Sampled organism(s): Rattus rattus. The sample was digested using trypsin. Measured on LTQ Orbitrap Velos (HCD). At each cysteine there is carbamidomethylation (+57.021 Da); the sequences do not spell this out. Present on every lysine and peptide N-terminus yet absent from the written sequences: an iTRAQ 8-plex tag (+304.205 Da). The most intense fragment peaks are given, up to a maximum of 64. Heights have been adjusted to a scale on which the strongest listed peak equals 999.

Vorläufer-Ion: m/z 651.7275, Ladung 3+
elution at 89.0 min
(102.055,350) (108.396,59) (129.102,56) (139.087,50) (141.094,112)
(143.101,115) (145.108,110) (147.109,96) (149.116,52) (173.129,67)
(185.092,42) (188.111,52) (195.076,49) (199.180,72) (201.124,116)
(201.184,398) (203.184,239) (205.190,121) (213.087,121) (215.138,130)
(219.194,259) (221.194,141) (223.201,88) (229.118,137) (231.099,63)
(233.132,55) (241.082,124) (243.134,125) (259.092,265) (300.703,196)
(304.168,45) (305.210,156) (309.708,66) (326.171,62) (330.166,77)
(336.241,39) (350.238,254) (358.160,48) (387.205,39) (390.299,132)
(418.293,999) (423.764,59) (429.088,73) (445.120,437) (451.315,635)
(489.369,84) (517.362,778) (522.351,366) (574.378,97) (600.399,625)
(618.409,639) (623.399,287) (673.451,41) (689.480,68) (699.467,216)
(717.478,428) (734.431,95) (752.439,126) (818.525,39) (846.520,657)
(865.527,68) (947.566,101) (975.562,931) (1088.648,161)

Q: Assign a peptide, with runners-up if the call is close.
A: LVTVEELLETAK
Posterior probability: 99%
Other candidates: none

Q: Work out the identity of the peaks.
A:
* 102.055 = imm E
* 173.129 = int. VT-CO
* 201.124 = int. VT
* 213.087 = int. ET-H2O
* 215.138 = int. EL-CO
* 229.118 = int. VE
* 231.099 = int. ET
* 241.082 = int. EE-H2O
* 243.134 = int. EL
* 259.092 = int. EE
* 305.210 = cleaved tag
* 330.166 = int. TVE
* 358.160 = int. VEE
* 390.299 = a1
* 418.293 = b1
* 451.315 = y1
* 489.369 = a2
* 517.362 = b2
* 522.351 = y2
* 600.399 = b3-H2O
* 618.409 = b3
* 623.399 = y3
* 689.480 = a4
* 699.467 = b4-H2O
* 717.478 = b4
* 734.431 = y4-H2O
* 752.439 = y4
* 818.525 = a5
* 846.520 = b5
* 865.527 = y5
* 947.566 = a6
* 975.562 = b6
* 1088.648 = b7

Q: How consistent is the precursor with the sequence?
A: Taking 651.7291 as the calculated m/z, the error equals -2.5 ppm.

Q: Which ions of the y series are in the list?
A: y1, y2, y3, y4 and y5.

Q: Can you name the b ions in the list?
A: b1, b2, b3, b4, b5, b6 and b7.